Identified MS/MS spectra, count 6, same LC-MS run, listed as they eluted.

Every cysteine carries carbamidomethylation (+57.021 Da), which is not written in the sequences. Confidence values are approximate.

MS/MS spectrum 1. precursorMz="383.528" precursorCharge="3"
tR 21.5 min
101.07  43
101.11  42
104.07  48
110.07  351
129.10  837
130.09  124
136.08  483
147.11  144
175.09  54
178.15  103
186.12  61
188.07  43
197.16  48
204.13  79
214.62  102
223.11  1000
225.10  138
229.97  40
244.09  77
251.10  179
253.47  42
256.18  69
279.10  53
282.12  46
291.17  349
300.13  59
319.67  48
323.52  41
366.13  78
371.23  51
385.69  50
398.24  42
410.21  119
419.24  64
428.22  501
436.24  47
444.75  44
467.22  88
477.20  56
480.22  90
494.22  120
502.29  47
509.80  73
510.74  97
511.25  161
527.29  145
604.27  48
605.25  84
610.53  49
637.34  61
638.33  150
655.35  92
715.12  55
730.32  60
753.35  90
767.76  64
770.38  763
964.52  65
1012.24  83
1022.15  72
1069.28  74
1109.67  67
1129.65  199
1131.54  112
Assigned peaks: 147.11 y(1); 204.13 y(2); 291.17 y(3); 428.22 y(4); 214.62 y(4) 2+; 527.29 y(5); 655.35 y(6); 770.38 y(7); 385.69 y(7) 2+; 467.22 y(8) 2+; 510.74 y(9) 2+; 494.22 b(4); 129.10 y(1)-H2O; 130.09 y(1)-NH3; 186.12 y(2)-H2O; 410.21 y(4)-H2O; 637.34 y(6)-H2O; 638.33 y(6)-NH3; 319.67 y(6)-NH3 2+; 753.35 y(7)-NH3; 477.20 b(4)-NH3; 604.27 b(5)-H2O; 605.25 b(5)-NH3; 101.11 a(1); 223.11 int. SY-CO; 225.10 int. HS; 244.09 int. DQ; 251.10 int. SY; 279.10 int. YD; 282.12 int. HSG; 366.13 int. SYD; 480.22 int. DQVH; 101.07 imm(Q); 110.07 imm(H); 136.08 imm(Y)
Proposed peptide: KSYDQVHSGK
Confidence in the match: high
Bond coverage: 9 of 9 | Neutral mass: 1147.562 Da

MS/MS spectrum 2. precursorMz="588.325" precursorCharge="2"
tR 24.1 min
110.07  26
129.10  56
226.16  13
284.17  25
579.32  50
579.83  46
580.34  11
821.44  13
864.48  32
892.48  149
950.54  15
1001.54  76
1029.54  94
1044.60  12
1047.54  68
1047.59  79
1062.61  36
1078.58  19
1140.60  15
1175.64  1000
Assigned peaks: 284.17 y(2); 821.44 b(7); 892.48 b(8); 1029.54 b(9); 129.10 y(1)-H2O; 864.48 a(8); 1001.54 a(9); 579.32 prec-H2O 2+; 1175.64 prec; 110.07 imm(H)
Proposed peptide: HIRGPPYAHK
Confidence in the match: fairly high
Bond coverage: 3 of 9 | Neutral mass: 1174.635 Da

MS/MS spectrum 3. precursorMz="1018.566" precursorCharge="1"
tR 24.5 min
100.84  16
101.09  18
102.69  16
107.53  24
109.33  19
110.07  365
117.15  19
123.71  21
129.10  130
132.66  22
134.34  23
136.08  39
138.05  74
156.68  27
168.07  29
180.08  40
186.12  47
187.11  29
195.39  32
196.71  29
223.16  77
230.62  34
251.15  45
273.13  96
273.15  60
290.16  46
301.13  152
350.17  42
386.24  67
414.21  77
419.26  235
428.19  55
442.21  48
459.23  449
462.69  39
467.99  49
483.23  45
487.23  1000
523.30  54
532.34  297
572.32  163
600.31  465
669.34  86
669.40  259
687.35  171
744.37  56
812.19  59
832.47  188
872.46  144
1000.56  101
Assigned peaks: 419.26 y(4); 532.34 y(5); 669.40 y(6); 832.47 y(7); 187.11 b(2); 350.17 b(3); 487.23 b(4); 600.31 b(5); 687.35 b(6); 744.37 b(7); 872.46 b(8); 129.10 y(1)-H2O; 669.34 b(6)-H2O; 459.23 a(4); 572.32 a(5); 1000.56 prec-H2O; 186.12 int. GK; 223.16 int. HI-CO; 251.15 int. HI; 273.13 int. YH-CO; 273.15 int. SGK; 301.13 int. YH; 386.24 int. ISGK; 414.21 int. YHI; 110.07 imm(H); 136.08 imm(Y)
Proposed peptide: SVYHISGKK
Confidence in the match: high
Bond coverage: 7 of 8 | Neutral mass: 1017.559 Da

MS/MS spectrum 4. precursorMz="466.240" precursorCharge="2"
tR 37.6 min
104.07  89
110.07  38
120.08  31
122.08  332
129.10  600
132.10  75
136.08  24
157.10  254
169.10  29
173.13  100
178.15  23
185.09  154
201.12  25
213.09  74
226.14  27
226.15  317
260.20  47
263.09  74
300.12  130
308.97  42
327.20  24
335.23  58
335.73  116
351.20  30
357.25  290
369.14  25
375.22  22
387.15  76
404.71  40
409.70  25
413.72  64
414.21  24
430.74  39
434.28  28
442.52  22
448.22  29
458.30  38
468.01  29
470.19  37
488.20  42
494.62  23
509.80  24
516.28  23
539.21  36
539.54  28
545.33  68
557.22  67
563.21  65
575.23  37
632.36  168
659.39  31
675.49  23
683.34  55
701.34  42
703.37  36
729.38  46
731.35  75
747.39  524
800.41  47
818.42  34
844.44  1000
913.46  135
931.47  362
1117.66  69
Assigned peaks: 132.10 y(1); 260.20 y(2); 357.25 y(3); 458.30 y(4); 545.33 y(5); 632.36 y(6); 747.39 y(7); 844.44 y(8); 185.09 b(2); 300.12 b(3); 387.15 b(4); 575.23 b(6); 729.38 y(7)-H2O; 413.72 y(8)-H2O 2+; 414.21 y(8)-NH3 2+; 369.14 b(4)-H2O; 557.22 b(6)-H2O; 157.10 a(2); 931.47 prec; 213.09 int. PD; 226.15 int. PK; 327.20 int. TPK; 488.20 int. PDSST
Proposed peptide: SPDSSTPKL
Confidence in the match: high
Bond coverage: 8 of 8 | Neutral mass: 930.465 Da

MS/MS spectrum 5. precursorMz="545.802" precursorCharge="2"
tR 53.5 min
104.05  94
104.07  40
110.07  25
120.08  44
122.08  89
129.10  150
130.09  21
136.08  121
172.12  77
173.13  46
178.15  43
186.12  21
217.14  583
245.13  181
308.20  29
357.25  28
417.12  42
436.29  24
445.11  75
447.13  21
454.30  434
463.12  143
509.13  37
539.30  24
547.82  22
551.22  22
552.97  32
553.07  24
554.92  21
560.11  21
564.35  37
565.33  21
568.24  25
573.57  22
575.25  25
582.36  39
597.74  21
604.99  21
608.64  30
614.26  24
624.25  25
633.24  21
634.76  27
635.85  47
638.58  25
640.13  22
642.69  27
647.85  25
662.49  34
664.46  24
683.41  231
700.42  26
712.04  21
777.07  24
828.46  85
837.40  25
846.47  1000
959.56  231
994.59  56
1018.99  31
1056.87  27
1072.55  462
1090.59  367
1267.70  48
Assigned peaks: 357.25 y(3); 454.30 y(4); 582.36 y(5); 683.41 y(6); 846.47 y(7); 959.56 y(8); 245.13 b(2); 129.10 y(1)-H2O; 130.09 y(1)-NH3; 436.29 y(4)-H2O; 565.33 y(5)-NH3; 828.46 y(7)-H2O; 217.14 a(2); 1090.59 prec; 308.20 int. PPL; 104.05 imm(M); 136.08 imm(Y)
Proposed peptide: MLYTQPPLK
Confidence in the match: high
Bond coverage: 6 of 8 | Neutral mass: 1089.589 Da

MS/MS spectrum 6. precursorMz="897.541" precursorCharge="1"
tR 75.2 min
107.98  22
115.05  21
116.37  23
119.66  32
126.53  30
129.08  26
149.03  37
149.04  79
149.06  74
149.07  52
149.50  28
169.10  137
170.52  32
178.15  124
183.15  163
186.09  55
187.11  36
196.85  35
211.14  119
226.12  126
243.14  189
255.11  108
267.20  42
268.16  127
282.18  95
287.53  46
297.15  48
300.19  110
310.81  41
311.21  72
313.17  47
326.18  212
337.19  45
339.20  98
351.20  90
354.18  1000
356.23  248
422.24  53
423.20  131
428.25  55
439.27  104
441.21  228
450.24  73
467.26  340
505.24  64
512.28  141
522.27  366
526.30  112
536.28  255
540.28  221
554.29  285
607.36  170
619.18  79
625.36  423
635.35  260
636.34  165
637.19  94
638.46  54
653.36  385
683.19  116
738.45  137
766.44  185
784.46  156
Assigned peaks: 784.46 y(8); 211.14 b(2); 282.18 b(3); 339.20 b(4); 467.26 b(5); 554.29 b(6); 653.36 b(7); 766.44 b(8); 450.24 b(5)-NH3; 536.28 b(6)-H2O; 635.35 b(7)-H2O; 636.34 b(7)-NH3; 183.15 a(2); 311.21 a(4); 439.27 a(5); 526.30 a(6); 625.36 a(7); 738.45 a(8); 226.12 int. PAG; 300.19 int. SVL; 354.18 int. PAGQ; 428.25 int. QSVL; 441.21 int. PAGQS; 540.28 int. PAGQSV
Proposed peptide: LPAGQSVLL
Confidence in the match: high
Bond coverage: 8 of 8 | Neutral mass: 896.534 Da

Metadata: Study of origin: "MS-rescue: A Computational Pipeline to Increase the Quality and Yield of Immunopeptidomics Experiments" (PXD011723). The sample comes from Homo sapiens. Immunopeptidomics of the Jurkat T-cell leukemia line, in which HLA class I peptides were isolated after cell lysis with different detergents at concentrations above or below their critical micelle concentration. The data serve to test a computational pipeline that refines peptide-spectrum assignment using the HLA allele binding specificities of the cell line. Detergent lysis, W6/32 anti-HLA class I immunoprecipitation, acid elution, reversed-phase prefractionation pooled into two fractions (odd/even), nano-UPLC-MS/MS on Orbitrap Fusion Lumos, unspecific cleavage, label-free. The peptides were not produced by a protease digestion step. The data come from Orbitrap Fusion Lumos.